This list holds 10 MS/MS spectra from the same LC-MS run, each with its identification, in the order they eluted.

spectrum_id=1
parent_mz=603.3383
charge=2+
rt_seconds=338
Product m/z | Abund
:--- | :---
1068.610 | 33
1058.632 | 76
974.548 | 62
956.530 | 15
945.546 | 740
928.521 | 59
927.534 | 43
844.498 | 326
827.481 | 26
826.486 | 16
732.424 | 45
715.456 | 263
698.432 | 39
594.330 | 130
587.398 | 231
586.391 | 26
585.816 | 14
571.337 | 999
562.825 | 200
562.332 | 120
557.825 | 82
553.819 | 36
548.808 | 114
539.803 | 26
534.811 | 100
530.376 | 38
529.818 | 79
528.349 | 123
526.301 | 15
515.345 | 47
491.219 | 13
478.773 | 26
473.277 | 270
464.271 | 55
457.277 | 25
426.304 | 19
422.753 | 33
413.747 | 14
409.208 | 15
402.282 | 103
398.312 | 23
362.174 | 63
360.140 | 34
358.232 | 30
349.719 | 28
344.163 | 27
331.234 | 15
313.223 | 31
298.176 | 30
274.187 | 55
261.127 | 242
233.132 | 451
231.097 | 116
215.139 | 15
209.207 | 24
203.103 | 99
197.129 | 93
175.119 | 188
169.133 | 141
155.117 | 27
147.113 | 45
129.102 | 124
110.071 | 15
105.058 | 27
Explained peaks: 175.119 y1 +R; 274.187 y2 +V; 402.282 y3 +K; 530.376 y4 +K; 587.398 y5 +G; 715.456 y6 +Q; 358.232 y6²⁺; 844.498 y7 +E; 422.753 y7²⁺; 945.546 y8 +T; 473.277 y8²⁺; 1058.632 y9 +L; 529.818 y9²⁺; 261.127 b2 +M(+15.99)L; 362.174 b3 +T; 491.219 b4 +E; 698.432 y6-NH3; 349.719 y6-NH3²⁺; 826.486 y7-H2O; 413.747 y7-H2O²⁺; 927.534 y8-H2O; 928.521 y8-NH3; 464.271 y8-H2O²⁺; 197.129 b2-CH4SO; 298.176 b3-CH4SO; 344.163 b3-H2O; 233.132 a2; 571.337 prec-CH4SO²⁺; 594.330 prec-H2O²⁺; 203.103 internal TE-CO; 215.139 internal LT; 231.097 internal TE
Proposed sequence: M(+15.99)LTEQGKKVR, probability 99%

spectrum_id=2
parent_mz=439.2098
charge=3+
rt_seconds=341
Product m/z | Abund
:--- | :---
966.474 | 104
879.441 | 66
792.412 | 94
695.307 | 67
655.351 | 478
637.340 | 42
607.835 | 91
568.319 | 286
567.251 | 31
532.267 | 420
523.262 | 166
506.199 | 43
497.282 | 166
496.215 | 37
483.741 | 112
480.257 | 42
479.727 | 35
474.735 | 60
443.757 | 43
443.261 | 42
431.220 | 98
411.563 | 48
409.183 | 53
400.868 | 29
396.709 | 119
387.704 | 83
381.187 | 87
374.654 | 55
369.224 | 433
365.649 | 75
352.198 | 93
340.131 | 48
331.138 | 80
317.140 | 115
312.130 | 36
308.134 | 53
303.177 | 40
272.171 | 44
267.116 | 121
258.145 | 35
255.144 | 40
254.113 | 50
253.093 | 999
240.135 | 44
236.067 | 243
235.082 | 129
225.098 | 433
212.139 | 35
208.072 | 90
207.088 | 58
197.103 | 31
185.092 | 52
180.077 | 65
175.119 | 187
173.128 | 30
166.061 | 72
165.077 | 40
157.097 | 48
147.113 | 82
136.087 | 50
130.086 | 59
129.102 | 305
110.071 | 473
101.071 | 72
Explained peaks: 175.119 y1 +R; 272.171 y2 +P; 369.224 y3 +P; 497.282 y4 +Q; 568.319 y5 +A; 655.351 y6 +S; 792.412 y7 +H; 396.709 y7²⁺; 879.441 y8 +S; 966.474 y9 +S; 483.741 y9²⁺; 532.267 y10²⁺ +P; 400.868 y11³⁺ +H; 253.093 b2 +DH; 331.138 b6²⁺; 374.654 b7²⁺ +S; 255.144 y2-NH3; 352.198 y3-NH3; 480.257 y4-NH3; 637.340 y6-H2O; 387.704 y7-H2O²⁺; 431.220 y8-H2O²⁺; 474.735 y9-H2O²⁺; 523.262 y10-H2O²⁺; 235.082 b2-H2O; 506.199 b5-H2O; 365.649 b7-H2O²⁺; 225.098 a2; 157.097 internal PS-CO; 185.092 internal PS; 312.130 internal SSH; 409.183 internal HPSS; 496.215 internal PSSHS; 567.251 internal PSSHSA; 101.071 imm(Q); 110.071 imm(H)
Proposed sequence: DHPSSHSAQPPR, probability 99%

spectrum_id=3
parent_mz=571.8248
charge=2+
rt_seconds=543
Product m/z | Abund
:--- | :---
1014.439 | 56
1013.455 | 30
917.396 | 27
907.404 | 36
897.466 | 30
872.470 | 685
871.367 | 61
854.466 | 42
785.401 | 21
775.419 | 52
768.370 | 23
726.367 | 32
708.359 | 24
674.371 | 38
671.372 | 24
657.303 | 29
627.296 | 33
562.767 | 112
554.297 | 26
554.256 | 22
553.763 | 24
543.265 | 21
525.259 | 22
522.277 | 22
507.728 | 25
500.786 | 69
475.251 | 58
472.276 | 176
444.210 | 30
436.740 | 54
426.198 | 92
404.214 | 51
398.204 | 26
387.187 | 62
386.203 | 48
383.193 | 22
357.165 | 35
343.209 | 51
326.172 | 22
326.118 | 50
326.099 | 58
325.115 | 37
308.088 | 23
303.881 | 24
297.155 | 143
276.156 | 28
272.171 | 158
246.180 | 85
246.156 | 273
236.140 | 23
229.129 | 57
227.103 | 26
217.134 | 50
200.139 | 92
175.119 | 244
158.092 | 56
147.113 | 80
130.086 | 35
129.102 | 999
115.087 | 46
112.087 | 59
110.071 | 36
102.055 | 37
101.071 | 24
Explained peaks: 147.113 y1 +K; 246.180 y2 +V; 472.276 y4 +PE; 674.371 y6 +TT; 775.419 y7 +T; 872.470 y8 +P; 436.740 y8²⁺; 500.786 y9²⁺ +K; 671.372 b7; 897.466 b9 +PE; 129.102 y1-H2O; 130.086 y1-NH3; 854.466 y8-H2O; 115.087 a2; 326.172 internal PEV; 627.296 internal PTTTPE; 102.055 imm(E)
Proposed sequence: AAKPTTTPEVK, probability 99%

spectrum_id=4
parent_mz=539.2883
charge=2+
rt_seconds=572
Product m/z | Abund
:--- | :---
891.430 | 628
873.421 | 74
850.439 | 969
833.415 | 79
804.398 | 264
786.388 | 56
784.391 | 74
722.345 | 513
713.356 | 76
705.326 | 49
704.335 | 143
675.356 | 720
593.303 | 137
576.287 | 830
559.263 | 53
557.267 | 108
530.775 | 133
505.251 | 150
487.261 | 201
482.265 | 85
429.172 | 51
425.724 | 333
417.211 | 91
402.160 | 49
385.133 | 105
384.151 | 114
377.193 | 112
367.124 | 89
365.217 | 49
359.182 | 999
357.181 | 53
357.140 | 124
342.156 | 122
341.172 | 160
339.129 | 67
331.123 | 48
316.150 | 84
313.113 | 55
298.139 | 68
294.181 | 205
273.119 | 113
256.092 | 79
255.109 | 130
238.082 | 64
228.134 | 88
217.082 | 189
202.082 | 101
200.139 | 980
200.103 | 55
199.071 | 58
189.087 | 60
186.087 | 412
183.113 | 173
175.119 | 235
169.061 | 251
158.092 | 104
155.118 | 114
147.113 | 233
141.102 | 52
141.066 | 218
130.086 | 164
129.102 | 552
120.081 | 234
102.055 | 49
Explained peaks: 147.113 y1 +K; 294.181 y2 +F; 365.217 y3 +A; 593.303 y5 +NN; 722.345 y6 +E; 850.439 y7 +K; 425.724 y7²⁺; 482.265 y8²⁺ +I; 228.134 b2 +NI; 713.356 b6; 357.181 b6²⁺; 784.391 b7 +A; 129.102 y1-H2O; 130.086 y1-NH3; 704.335 y6-H2O; 833.415 y7-NH3; 417.211 y7-NH3²⁺; 200.139 a2; 530.775 prec-NH3²⁺; 158.092 internal NA-CO; 186.087 internal NA; 429.172 internal ENNA; 102.055 imm(E); 120.081 imm(F)
Proposed sequence: NIKENNAFK, probability 99%

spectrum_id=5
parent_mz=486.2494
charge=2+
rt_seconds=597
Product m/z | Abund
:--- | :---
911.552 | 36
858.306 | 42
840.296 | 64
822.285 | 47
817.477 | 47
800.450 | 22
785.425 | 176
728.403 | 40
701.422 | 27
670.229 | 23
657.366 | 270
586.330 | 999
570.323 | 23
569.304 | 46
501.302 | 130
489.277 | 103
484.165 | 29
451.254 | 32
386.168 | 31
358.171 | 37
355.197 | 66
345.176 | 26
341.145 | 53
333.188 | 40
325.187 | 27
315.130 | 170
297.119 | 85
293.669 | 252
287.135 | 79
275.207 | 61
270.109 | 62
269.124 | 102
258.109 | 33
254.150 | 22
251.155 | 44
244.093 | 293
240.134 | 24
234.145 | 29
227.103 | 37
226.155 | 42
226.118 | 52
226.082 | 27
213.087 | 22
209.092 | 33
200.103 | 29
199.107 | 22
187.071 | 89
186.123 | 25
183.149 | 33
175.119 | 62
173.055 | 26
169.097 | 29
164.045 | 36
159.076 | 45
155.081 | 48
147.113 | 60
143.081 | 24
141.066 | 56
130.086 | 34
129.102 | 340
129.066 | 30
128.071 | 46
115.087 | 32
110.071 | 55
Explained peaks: 175.119 y1 +R; 333.188 y3 +AS; 489.277 y5 +GV; 586.330 y6 +P; 293.669 y6²⁺; 657.366 y7 +A; 728.403 y8 +A; 785.425 y9 +G; 187.071 b2 +AD; 244.093 b3 +G; 315.130 b4 +A; 386.168 b5 +A; 569.304 y6-NH3; 226.082 b3-H2O; 297.119 b4-H2O; 159.076 a2; 287.135 a4; 358.171 a5; 115.087 internal AA-CO; 129.066 internal GA; 143.081 internal AA; 155.081 internal PG; 169.097 internal AP; 173.055 internal DG; 200.103 internal GAA; 226.118 internal APG; 240.134 internal AAP; 254.150 internal PGV; 325.187 internal APGV
Proposed sequence: ADGAAPGVASR, probability 99%

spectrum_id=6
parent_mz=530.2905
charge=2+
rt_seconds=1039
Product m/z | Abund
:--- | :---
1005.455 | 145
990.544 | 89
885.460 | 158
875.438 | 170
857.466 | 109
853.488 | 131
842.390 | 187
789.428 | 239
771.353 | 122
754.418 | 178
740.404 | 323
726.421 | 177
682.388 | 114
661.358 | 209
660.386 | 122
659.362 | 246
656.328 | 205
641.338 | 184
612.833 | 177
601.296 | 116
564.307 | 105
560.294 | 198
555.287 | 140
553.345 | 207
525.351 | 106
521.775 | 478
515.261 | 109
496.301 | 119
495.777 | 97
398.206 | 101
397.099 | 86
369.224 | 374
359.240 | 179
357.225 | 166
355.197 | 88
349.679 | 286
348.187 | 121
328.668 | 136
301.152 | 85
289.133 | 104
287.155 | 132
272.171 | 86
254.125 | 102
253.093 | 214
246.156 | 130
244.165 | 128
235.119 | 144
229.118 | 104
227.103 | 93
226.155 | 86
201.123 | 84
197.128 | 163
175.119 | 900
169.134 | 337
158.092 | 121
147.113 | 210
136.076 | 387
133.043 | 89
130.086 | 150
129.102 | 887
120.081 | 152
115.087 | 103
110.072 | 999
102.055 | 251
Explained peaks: 175.119 y1 +R; 660.386 y5; 789.428 y6 +E; 641.338 b5; 754.418 b6 +I; 885.460 b7 +M; 158.092 y1-NH3; 289.133 y2-NH3; 254.125 b2-NH3; 726.421 a6; 857.466 a7; 521.775 prec-NH3²⁺; 102.055 imm(E)
Proposed sequence: NRELQIMR, probability 99%

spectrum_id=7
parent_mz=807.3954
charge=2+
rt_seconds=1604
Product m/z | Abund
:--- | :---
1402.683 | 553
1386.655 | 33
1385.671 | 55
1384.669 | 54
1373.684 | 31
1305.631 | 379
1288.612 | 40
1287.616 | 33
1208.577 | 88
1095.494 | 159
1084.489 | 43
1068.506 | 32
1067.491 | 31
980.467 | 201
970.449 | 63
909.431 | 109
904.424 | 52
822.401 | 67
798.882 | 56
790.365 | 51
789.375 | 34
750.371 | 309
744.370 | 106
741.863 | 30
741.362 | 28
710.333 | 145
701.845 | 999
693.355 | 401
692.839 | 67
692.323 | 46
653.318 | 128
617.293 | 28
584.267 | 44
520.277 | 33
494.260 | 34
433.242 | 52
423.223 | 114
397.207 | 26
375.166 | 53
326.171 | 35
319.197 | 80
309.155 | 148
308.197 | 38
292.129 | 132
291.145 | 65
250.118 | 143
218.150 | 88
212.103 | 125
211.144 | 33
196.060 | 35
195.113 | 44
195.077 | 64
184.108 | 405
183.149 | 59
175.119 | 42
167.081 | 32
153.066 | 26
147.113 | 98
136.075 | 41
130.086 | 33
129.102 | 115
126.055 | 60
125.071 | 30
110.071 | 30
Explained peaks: 147.113 y1 +K; 218.150 y2 +A; 319.197 y3 +T; 433.242 y4 +N; 693.355 y6 +PY; 822.401 y7 +E; 909.431 y8 +S; 980.467 y9 +A; 1095.494 y10 +D; 1208.577 y11 +L; 1305.631 y12 +P; 653.318 y12²⁺; 1402.683 y13 +P; 701.845 y13²⁺; 750.371 y14²⁺ +P; 212.103 b2 +NP; 309.155 b3 +P; 129.102 y1-H2O; 130.086 y1-NH3; 1287.616 y12-H2O; 1288.612 y12-NH3; 1384.669 y13-H2O; 692.839 y13-H2O²⁺; 741.362 y14-H2O²⁺; 741.863 y14-NH3²⁺; 195.077 b2-NH3; 291.145 b3-H2O; 292.129 b3-NH3; 617.293 b6-NH3; 184.108 a2; 798.882 prec-NH3²⁺; 183.149 internal PL-CO; 195.113 internal PP; 211.144 internal PL; 308.197 internal PPL; 326.171 internal PLD; 375.166 internal PYN; 397.207 internal PLDA; 423.223 internal PPLD; 494.260 internal PPLDA; 520.277 internal PPPLD; 136.075 imm(Y); 1385.671 y13-H2O 13C
Proposed sequence: NPPPLDASEPYNTAK, probability 99%

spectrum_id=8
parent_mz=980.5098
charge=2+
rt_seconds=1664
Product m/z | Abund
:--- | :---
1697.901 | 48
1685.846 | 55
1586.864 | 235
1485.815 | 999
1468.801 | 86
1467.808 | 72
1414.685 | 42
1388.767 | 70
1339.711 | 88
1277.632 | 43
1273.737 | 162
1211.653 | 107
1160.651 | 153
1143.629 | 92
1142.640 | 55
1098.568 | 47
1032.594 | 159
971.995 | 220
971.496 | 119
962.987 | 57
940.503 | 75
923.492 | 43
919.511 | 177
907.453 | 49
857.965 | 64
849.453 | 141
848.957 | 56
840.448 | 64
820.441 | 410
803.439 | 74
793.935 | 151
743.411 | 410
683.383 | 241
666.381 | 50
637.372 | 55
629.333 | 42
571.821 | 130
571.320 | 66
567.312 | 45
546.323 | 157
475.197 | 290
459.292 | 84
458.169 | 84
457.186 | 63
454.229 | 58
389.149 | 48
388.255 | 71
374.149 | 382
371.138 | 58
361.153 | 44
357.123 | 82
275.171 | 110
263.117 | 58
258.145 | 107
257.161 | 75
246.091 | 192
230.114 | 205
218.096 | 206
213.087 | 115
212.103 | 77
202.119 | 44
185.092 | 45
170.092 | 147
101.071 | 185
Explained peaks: 275.171 y2 +QK; 388.255 y3 +I; 459.292 y4 +A; 546.323 y5 +S; 683.383 y6 +H; 820.441 y7 +H; 919.511 y8 +V; 1032.594 y9 +L; 1160.651 y10 +Q; 1273.737 y11 +I; 637.372 y11²⁺; 1388.767 y12 +D; 1485.815 y13 +P; 743.411 y13²⁺; 1586.864 y14 +T; 793.935 y14²⁺; 857.965 y15²⁺ +Q; 923.492 y16²⁺ +M; 246.091 b2 +NM; 374.149 b3 +Q; 475.197 b4 +T; 1277.632 b11; 1414.685 b12 +H; 1685.846 b15 +SAI; 907.453 b16²⁺ +Q; 257.161 y2-H2O; 258.145 y2-NH3; 1142.640 y10-H2O; 1143.629 y10-NH3; 571.821 y10-H2O²⁺; 1467.808 y13-H2O; 1468.801 y13-NH3; 1697.901 y15-NH3; 848.957 y15-H2O²⁺; 849.453 y15-NH3²⁺; 357.123 b3-NH3; 457.186 b4-H2O; 458.169 b4-NH3; 218.096 a2; 971.496 prec-H2O²⁺; 971.995 prec-NH3²⁺; 185.092 internal PD-CO; 202.119 internal QT-CO; 212.103 internal QT-H2O; 213.087 internal PD; 230.114 internal QT; 361.153 internal MQT; 454.229 internal PDIQ; 567.312 internal PDIQL; 666.381 internal PDIQLV; 101.071 imm(Q)
Proposed sequence: NMQTPDIQLVHHSAIQK, probability 99%

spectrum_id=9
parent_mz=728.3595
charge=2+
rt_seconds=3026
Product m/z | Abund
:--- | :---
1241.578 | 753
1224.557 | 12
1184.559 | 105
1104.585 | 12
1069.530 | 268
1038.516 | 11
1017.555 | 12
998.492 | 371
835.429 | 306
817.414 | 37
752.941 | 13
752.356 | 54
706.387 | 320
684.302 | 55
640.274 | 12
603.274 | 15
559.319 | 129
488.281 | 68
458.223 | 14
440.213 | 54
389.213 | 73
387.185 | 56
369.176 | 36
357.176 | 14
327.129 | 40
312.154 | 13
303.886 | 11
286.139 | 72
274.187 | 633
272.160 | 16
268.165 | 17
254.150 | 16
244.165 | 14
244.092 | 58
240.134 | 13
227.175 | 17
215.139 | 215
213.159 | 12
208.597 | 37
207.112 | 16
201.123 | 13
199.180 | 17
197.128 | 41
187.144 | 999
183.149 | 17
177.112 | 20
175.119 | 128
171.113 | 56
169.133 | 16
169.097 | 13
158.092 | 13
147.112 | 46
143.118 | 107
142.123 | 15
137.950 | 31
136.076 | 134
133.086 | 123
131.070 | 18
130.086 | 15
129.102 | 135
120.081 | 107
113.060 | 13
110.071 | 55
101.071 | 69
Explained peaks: 175.119 y1 +R; 274.187 y2 +V; 389.213 y3 +D; 488.281 y4 +V; 559.319 y5 +A; 706.387 y6 +F; 835.429 y7 +E; 998.492 y8 +Y; 1069.530 y9 +A; 1184.559 y10 +D; 1241.578 y11 +G; 215.139 b2 +TL; 272.160 b3 +G; 387.185 b4 +D; 458.223 b5 +A; 158.092 y1-NH3; 817.414 y7-H2O; 1224.557 y11-NH3; 197.128 b2-H2O; 254.150 b3-H2O; 369.176 b4-H2O; 440.213 b5-H2O; 603.274 b6-H2O; 187.144 a2; 244.165 a3; 143.118 internal LG-CO; 171.113 internal LG; 244.092 internal GDA; 286.139 internal LGD; 357.176 internal LGDA; 120.081 imm(F); 136.076 imm(Y)
Proposed sequence: TLGDAYEFAVDVR, probability 99%

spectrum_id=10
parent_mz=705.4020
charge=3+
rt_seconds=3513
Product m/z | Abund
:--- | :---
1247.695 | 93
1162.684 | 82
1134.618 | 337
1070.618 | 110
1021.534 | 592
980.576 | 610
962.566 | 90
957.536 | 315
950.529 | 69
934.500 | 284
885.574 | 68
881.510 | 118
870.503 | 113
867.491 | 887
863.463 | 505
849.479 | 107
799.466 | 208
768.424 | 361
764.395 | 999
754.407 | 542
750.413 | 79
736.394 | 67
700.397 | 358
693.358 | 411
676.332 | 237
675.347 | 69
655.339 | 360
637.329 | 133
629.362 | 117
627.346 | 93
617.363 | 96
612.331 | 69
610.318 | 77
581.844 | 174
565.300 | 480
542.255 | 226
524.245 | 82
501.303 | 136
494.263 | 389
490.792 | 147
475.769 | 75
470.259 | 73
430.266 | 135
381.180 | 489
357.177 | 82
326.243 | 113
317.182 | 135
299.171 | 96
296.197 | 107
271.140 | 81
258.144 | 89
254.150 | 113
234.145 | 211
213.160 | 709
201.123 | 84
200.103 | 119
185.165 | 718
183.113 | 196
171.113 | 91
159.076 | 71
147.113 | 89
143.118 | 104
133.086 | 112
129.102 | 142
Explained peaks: 147.113 y1 +K; 234.145 y2 +S; 381.180 y3 +M(+15.99); 494.263 y4 +I; 565.300 y5 +A; 693.358 y6 +Q; 764.395 y7 +A; 863.463 y8 +V; 934.500 y9 +A; 1021.534 y10 +S; 1134.618 y11 +I; 1247.695 y12 +I; 213.160 b2 +LV; 326.243 b3 +I; 754.407 b9; 867.491 b10 +L; 980.576 b11 +I; 129.102 y1-H2O; 317.182 y3-CH4SO; 430.266 y4-CH4SO; 501.303 y5-CH4SO; 629.362 y6-CH4SO; 675.347 y6-H2O; 676.332 y6-NH3; 700.397 y7-CH4SO; 799.466 y8-CH4SO; 870.503 y9-CH4SO; 957.536 y10-CH4SO; 1070.618 y11-CH4SO; 736.394 b9-H2O; 849.479 b10-H2O; 962.566 b11-H2O; 1162.684 b13-H2O; 185.165 a2; 143.118 internal IG-CO; 159.076 internal SA; 171.113 internal IG; 183.113 internal IS-H2O; 200.103 internal AQ; 201.123 internal IS; 258.144 internal SAV; 271.140 internal AQA; 299.171 internal VAQ; 357.177 internal GGEL
Proposed sequence: LVIGGAGGELIISAVAQAIM(+15.99)SK, probability 99%

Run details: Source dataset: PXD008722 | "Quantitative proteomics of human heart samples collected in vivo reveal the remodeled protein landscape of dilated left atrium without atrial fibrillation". Sample from Homo sapiens. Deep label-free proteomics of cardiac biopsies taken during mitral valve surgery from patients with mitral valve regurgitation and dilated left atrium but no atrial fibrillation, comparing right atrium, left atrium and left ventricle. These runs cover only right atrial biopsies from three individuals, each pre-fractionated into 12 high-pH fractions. Recorded for this sample: material: right atrium biopsy; clinical group: mitral valve regurgitation; fraction: 7. Digested with trypsin. MS/MS on Q Exactive, fragmentation by HCD.